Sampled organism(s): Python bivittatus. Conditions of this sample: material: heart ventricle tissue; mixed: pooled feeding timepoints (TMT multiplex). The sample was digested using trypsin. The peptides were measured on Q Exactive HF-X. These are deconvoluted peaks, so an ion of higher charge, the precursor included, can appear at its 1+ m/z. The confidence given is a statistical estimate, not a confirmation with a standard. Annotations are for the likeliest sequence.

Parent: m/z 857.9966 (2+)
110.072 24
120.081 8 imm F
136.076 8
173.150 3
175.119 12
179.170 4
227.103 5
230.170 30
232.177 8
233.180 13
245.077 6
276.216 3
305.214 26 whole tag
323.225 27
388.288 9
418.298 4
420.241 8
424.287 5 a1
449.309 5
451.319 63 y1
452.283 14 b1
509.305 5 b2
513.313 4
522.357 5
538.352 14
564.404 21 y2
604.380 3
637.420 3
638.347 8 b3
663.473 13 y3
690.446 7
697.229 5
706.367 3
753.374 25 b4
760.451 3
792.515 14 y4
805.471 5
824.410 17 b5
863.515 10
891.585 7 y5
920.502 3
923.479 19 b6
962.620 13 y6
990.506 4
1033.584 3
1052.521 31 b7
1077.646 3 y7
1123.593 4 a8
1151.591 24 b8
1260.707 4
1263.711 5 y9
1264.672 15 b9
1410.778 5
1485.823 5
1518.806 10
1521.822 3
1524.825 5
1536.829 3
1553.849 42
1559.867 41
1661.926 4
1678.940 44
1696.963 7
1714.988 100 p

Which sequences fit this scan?
(tmtpro)-FGEDAVEVIK(tmtpro)
Assignment confidence: 0.99
Close rivals: none found

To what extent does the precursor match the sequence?
The error is -0.7 ppm relative to the theoretical m/z of 857.9972.

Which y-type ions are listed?
y1, y2, y3, y4, y5, y6, y7 and y9.

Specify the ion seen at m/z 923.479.
At m/z 923.479: b6, corresponding to the first 6 residues (FGEDAV), charge 1+.